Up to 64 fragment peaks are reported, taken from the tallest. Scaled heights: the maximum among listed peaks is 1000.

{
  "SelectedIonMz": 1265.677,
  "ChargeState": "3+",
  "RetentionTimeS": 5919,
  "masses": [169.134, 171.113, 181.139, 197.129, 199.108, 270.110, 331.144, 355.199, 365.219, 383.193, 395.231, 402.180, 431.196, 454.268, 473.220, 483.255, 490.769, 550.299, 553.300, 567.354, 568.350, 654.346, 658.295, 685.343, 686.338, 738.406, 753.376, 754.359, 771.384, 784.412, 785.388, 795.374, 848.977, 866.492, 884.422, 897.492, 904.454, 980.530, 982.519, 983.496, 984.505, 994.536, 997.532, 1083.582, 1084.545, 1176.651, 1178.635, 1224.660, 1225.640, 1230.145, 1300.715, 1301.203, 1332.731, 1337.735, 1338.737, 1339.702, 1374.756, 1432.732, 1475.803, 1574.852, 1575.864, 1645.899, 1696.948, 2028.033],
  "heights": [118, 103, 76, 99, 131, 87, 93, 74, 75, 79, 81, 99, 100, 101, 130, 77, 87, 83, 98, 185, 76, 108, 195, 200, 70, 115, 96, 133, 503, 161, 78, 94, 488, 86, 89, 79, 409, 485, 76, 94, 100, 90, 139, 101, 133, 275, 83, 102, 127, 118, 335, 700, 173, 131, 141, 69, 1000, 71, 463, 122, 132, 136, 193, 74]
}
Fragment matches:
- y1 +R[+6.0201], 181.139
- y6, 685.343
- y7 +V, 784.412
- y9 +PV, 980.530
- y9++, 490.769
- y11 +PV, 1176.651
- y13 +PT, 1374.756
- y14 +T, 1475.803
- y14++, 738.406
- y15 +V, 1574.852
- y16 +A, 1645.899
- b3 +AMQ, 331.144
- b4 +A, 402.180
- b5 +A, 473.220
- b7 +GQ, 658.295
- b8 +I, 771.384
- b14, 1337.735
- b8-H2O, 753.376
- b8-NH3, 754.359
- int PV-CO, 169.134
- int GL, 171.113
- int PV, 197.129
- int PT, 199.108
- int PDG, 270.110
- int PDGL, 383.193
- int PTPV, 395.231
- int PTMT, 431.196
- int PATAL, 454.268
- int PDGLAV, 553.300
- int PATALL, 567.354
- b14 iso1, 1338.737
- y15 iso1, 1575.864
Sequences that fit:
* AMQAAGQIPATALLPTMTPDGLAVTPTPVPVVGSQMTR[+6.0201]	fairly high
Share of listed intensity explained: 56%; Bonds covered: 15 of 37; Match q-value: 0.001; Measured neutral mass: 3794.009 Da; Order taken from the database: A1-Q3, G6-Q7, P9-L14, P15-L22, P26-T27, P28-V29, P30-V31, G33-T37

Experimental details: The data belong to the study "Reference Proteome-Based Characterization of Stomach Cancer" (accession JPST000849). The analysed material came from Homo sapiens. Sample details: strain: SNU-1; material: cells; health: stomach cancer; fraction: fraction 7. Enzymatic digestion was performed using trypsin. Instrument = Q Exactive; fragmentation = HCD.